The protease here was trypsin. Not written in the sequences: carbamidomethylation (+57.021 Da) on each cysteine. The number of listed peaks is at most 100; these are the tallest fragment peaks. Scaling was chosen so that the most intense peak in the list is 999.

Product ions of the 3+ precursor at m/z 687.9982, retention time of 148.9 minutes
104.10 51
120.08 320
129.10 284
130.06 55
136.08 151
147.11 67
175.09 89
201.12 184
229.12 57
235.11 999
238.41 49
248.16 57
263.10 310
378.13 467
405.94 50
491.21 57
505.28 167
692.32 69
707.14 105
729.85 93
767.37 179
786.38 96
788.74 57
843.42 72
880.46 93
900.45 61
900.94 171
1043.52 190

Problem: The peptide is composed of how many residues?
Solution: Residues: 17.

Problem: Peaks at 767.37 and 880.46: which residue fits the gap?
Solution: Taking the difference yields 113.09, in agreement with leucine or isoleucine (L/I), residue mass 113.08.

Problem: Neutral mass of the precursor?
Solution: 2060.973 Da, the result of (m/z minus 1.00728) times 3.

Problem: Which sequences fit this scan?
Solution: DFN[Deamidated]ILGDDKYIFDWATK (0.99)

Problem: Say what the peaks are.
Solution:
| m/z | ion |
|---|---|
| 120.08 | imm(F) |
| 129.10 | y1-H2O |
| 136.08 | imm(Y) |
| 147.11 | y1 |
| 201.12 | internal N[Deamidated]I-CO |
| 229.12 | internal N[Deamidated]I |
| 235.11 | a2 |
| 248.16 | y2 |
| 263.10 | b2 |
| 378.13 | b3 |
| 491.21 | b4 |
| 505.28 | y4 |
| 692.32 | y11-H2O(2+) |
| 729.85 | y12(2+) |
| 767.37 | y6 |
| 786.38 | y13(2+) |
| 880.46 | y7 |
| 900.45 | y15(2+) |
| 1043.52 | y8 |